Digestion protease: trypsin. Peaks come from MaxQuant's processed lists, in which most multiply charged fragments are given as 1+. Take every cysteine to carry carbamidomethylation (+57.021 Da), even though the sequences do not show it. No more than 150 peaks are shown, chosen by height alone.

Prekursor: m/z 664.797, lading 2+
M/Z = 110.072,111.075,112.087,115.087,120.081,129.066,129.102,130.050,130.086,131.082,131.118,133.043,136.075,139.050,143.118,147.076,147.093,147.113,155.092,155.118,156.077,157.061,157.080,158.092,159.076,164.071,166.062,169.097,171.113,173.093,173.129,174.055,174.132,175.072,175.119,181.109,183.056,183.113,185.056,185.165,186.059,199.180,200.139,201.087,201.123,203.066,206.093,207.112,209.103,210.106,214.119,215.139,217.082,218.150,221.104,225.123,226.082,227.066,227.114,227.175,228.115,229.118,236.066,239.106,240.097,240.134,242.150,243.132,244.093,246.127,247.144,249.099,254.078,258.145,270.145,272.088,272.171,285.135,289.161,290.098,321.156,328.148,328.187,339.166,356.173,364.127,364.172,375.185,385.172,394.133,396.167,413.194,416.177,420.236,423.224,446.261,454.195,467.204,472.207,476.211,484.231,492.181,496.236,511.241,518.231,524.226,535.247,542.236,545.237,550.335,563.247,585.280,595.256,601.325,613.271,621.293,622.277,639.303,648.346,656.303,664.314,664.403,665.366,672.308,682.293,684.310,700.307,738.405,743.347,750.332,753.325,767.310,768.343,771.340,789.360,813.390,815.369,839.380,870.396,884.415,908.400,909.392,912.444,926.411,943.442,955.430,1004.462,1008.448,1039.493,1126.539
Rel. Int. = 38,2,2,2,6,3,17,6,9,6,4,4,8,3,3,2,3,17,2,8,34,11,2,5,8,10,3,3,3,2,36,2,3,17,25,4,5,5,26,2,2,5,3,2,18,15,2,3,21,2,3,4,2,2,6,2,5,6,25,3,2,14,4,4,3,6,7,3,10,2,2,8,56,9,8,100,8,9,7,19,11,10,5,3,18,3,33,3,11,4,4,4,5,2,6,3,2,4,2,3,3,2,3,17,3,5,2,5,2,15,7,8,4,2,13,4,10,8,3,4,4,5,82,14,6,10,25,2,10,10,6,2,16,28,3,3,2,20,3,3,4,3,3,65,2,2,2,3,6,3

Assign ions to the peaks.
110.072 -> imm(H), 111.075 -> imm(H) isotope, 120.081 -> imm(F), 131.082 -> int. SA-CO, 156.077 -> y1, 157.080 -> y1 isotope, 159.076 -> int. SA, 173.093 -> int. AE-CO, 173.129 -> int. SI-CO, 174.132 -> int. SI-CO isotope, 175.072 -> a2, 183.113 -> int. SI-H2O, 185.056 -> b2-H2O, 186.059 -> b2-H2O isotope, 201.087 -> int. AE, 201.123 -> int. SI, 203.066 -> b2, 209.103 -> y2-H2O, 210.106 -> y2-H2O isotope, 227.114 -> y2, 228.115 -> y2 isotope, 272.088 -> b3-H2O, 285.135 -> int. FH, 290.098 -> b3, 356.173 -> int. FHA, 364.172 -> y3, 375.185 -> int. SSIS, 385.172 -> b4-H2O, 413.194 -> int. QFH, 416.177 -> int. SAEQ, 472.207 -> b5-H2O, 476.211 -> int. AEQF, 484.231 -> int. QFHA, 511.241 -> y4, 542.236 -> int. EQFH, 622.277 -> y5-NH3, 639.303 -> y5, 750.332 -> y6-H2O, 768.343 -> y6, 839.380 -> y7, 908.400 -> y8-H2O, 909.392 -> y8-NH3, 926.411 -> y8, 1039.493 -> y9

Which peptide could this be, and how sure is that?
1. DSSISAEQFHAH	0.99

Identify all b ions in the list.
b2 and b3.

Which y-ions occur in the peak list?
y1, y2, y3, y4, y5, y6, y7, y8 and y9.